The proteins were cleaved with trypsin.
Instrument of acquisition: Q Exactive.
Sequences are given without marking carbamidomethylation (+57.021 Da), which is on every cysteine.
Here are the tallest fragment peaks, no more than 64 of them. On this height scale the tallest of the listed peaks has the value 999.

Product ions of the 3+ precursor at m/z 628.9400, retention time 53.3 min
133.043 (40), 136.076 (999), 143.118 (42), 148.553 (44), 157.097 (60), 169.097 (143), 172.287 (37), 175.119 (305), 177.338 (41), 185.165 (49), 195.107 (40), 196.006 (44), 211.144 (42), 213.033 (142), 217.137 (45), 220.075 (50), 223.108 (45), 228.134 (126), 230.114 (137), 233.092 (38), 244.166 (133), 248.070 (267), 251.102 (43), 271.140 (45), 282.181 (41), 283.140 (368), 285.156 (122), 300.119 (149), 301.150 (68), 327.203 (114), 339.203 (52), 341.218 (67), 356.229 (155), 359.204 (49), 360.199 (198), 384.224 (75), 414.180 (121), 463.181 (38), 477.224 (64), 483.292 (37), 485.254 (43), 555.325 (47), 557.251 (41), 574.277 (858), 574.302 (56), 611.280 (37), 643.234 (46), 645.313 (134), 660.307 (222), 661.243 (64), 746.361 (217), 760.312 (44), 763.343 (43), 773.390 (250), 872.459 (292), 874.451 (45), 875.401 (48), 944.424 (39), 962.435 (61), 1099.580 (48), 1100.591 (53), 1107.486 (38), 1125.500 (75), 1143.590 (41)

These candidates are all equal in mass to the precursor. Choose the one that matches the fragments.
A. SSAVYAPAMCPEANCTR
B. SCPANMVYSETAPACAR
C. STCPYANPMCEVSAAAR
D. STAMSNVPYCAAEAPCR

SCPANMVYSETAPACAR, labeled B.

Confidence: 0.99
Annotation:
175.119: y(1)
477.224: y(4)
574.277: y(5)
645.313: y(6)
746.361: y(7)
875.401: y(8)
962.435: y(9)
1125.500: y(10)
248.070: b(2)
661.243: b(6)
760.312: b(7)
557.251: y(5)-NH3
944.424: y(9)-H2O
1107.486: y(10)-H2O
643.234: b(6)-H2O
220.075: a(2)
169.097: int(PA)
223.108: int(YS-CO)
233.092: int(YS-H2O)
251.102: int(YS)
283.140: int(PAN)
414.180: int(PANM)
133.043: immonium C(cam)
136.076: immonium Y